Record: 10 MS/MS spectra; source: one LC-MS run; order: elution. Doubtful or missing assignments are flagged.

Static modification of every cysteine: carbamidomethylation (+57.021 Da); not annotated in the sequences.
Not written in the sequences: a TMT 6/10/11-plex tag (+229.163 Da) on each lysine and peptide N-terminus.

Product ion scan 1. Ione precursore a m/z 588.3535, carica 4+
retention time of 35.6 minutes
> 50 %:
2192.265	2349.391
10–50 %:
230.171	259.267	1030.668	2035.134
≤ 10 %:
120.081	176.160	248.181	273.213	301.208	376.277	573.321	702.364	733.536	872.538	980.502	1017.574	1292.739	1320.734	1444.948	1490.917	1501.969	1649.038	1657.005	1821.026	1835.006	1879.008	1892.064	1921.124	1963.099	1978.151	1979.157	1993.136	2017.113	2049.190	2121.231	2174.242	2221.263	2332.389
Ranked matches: {"AAGGSEFGGKPAEKK": "highly likely"}
Marked peaks:
y1 +K	376.277
y2 +K	733.536
y5 +PAE	1030.668
y7 +GK	1444.948
y8 +G	1501.969
y9 +F	1649.038
y13	1979.157
b1 +A	301.208
b5	573.321
b6 +E	702.364
b10	1320.734
a1	273.213
a10	1292.739
immonium F	120.081
tag ion	230.171

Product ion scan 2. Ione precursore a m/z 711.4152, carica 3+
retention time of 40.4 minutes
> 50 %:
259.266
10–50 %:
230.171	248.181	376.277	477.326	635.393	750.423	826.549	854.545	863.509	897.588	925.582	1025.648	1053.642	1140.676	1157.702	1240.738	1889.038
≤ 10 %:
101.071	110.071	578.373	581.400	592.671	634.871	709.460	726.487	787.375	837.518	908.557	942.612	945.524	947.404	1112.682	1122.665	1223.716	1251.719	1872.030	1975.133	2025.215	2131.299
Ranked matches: {"RLVQQAQSQLN[+0.9840]GTTK with an M+1 precursor": "highly likely"}
Marked peaks:
y1 +K	376.277
y2 +T	477.326
y3 +T	578.373
y4 +G	635.393
y5 +N[+0.9840]	750.423
y6 +L	863.509
b4	726.487
b5 +Q	854.545
b6 +A	925.582
b7 +Q	1053.642
b8 +S	1140.676
b9 2+ +Q	634.871
b3-NH3	581.400
b4-NH3	709.460
b5-NH3	837.518
b6-NH3	908.557
b8-H2O	1122.665
a5	826.549
a6	897.588
a7	1025.648
a8	1112.682
immonium Q	101.071
tag ion	230.171

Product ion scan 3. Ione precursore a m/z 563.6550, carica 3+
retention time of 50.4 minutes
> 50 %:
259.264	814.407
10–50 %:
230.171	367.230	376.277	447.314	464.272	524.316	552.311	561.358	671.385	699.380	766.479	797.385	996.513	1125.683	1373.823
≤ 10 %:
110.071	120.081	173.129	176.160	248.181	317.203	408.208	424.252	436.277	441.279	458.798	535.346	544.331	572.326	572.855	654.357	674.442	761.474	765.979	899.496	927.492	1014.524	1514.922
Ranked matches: {"HGQFDLSINAK with an M+1 precursor": "almost certain"}
Marked peaks:
y1 +K	376.277
y2 +A	447.314
y3 +N	561.358
y4 +I	674.442
y5 +S	761.474
b1 +H	367.230
b2 +G	424.252
b3 +Q	552.311
b4 +F	699.380
b5 +D	814.407
b6 +L	927.492
b7 +S	1014.524
y3-NH3	544.331
b5-NH3	797.385
b7-H2O	996.513
a3	524.316
a4	671.385
a6	899.496
immonium H	110.071
immonium F	120.081
tag ion	230.171

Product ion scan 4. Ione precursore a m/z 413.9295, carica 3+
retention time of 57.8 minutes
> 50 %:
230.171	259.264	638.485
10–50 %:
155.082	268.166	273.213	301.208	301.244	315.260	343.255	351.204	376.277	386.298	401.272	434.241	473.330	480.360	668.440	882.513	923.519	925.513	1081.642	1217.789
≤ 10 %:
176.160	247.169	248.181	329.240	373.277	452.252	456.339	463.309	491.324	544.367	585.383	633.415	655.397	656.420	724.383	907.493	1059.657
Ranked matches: none found

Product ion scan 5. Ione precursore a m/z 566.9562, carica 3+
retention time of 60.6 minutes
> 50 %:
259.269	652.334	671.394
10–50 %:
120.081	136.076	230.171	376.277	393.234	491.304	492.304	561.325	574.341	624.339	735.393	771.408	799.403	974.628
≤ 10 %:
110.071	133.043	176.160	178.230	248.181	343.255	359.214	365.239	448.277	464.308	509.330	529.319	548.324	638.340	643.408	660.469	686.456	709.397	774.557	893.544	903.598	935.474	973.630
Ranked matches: {"YVCFYPM[+15.9949]DK with an M+2 precursor": "almost certain"}
Marked peaks:
y1 +K	376.277
y2 +D	491.304
y3 +M[+15.9949]	638.340
y4 +P	735.393
b1 +Y	393.234
b2 +V	492.304
b3 +C	652.334
b4 +F	799.403
y3-CH4SO	574.341
y4-CH4SO	671.394
a1	365.239
a2	464.308
a3	624.339
a4	771.408
immonium F	120.081
immonium C(cam)	133.043
immonium Y	136.076
tag ion	230.171

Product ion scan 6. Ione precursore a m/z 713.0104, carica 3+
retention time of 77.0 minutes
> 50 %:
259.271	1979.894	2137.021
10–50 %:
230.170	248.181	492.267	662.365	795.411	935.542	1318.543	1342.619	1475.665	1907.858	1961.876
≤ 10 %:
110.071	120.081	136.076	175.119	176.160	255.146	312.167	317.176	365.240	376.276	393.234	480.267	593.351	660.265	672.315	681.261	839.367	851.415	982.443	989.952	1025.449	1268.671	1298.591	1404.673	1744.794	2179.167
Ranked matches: {"YSISDTAQWGDFVSGPR and a sodium ion in place of a proton (+21.982 Da), position not fixed by the fragments": "about even"}
Marked peaks:
y1 +R	175.119
y6	662.365
y12	1342.619
y16	1744.794
b1 +Y	393.234
b2 +S	480.267
b3 +I	593.351
b5 +SD	795.411
b11	1475.665
y2-NH3	255.146
y3-NH3	312.167
y8-NH3	839.367
y9-NH3	1025.449
a1	365.240
parent	2137.021
immonium F	120.081
immonium Y	136.076
tag ion	230.170

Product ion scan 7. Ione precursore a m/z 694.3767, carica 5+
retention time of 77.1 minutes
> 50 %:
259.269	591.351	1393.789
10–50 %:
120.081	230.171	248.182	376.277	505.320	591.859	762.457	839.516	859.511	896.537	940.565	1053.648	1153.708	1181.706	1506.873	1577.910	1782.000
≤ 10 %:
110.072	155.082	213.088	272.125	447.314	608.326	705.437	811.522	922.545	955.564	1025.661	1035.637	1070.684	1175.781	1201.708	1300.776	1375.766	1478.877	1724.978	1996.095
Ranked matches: {"LPHLQHVFVVGGEAESGTNIINYDEAAK with an M+1 precursor": "about even"}
Marked peaks:
y1 +K	376.277
y2 +A	447.314
b6	955.564
b8 +VF	1201.708
b9 +V	1300.776
immonium H	110.072
immonium F	120.081
tag ion	230.171

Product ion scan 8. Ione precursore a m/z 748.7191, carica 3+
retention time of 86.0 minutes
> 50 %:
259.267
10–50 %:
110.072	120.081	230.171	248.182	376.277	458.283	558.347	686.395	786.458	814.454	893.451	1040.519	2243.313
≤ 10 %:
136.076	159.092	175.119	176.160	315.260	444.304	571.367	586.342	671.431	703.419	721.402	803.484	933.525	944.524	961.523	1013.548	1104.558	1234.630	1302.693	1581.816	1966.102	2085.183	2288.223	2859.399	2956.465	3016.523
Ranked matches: {"TINIDTGCVFGN[+0.9840]QLTGFR with an M+1 precursor": "highly likely"}
Marked peaks:
y1 +R	175.119
y6	721.402
y8 +GN[+0.9840]	893.451
y9 +F	1040.519
b2 +TI	444.304
b3 +N	558.347
b4 +I	671.431
b5 +D	786.458
b7 +TG	944.524
b8 +C	1104.558
immonium F	120.081
tag ion	230.171

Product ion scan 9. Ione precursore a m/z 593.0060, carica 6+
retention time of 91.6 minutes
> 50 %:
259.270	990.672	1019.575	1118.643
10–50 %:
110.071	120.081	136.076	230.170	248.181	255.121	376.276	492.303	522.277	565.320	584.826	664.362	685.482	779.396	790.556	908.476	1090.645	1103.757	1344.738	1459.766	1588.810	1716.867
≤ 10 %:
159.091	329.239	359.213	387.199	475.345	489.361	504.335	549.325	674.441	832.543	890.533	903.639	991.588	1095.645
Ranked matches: {"RYDLIEVPEDEQFTLGTNVLSIGKK with an M+1 precursor": "highly likely"}
Marked peaks:
y1 +K	376.276
y3 +GK	790.556
y4 +I	903.639
y5 +S	990.672
y6 +L	1103.757
b3 +RYD	664.362
b5 +LI	890.533
b6 +E	1019.575
b7 +V	1118.643
b9 +PE	1344.738
b10 +D	1459.766
b11 +E	1588.810
b12 +Q	1716.867
a7	1090.645
immonium F	120.081
immonium Y	136.076
tag ion	230.170

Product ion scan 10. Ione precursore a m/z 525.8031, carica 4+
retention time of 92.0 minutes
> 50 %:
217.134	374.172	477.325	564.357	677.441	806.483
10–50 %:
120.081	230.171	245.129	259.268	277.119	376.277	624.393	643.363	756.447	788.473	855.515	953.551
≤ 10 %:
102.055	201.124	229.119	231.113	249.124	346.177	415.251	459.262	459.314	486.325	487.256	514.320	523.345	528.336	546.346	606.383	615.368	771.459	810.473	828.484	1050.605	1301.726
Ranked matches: {"QGVEIVVESTGFFTK with an M+1 precursor": "almost certain"}
Marked peaks:
y1 +K	376.277
y2 +T	477.325
y3 +F	624.393
y4 +F	771.459
y5 +G	828.484
b2 +QG	415.251
b3 +V	514.320
b4 +E	643.363
b5 +I	756.447
b6 +V	855.515
y2-H2O	459.314
y3-H2O	606.383
y5-H2O	810.473
a3	486.325
a4	615.368
immonium E	102.055
immonium F	120.081
tag ion	230.171

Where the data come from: Sample species: Bacillus subtilis PY79. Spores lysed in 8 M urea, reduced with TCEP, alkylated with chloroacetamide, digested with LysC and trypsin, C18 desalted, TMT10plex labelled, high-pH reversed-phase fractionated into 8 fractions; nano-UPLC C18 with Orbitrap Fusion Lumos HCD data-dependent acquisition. Conditions of this sample: strain: PY79; material: mature spores; extract: high pH reversed-phase peptide fraction; fraction: 5. The sample was digested using trypsin.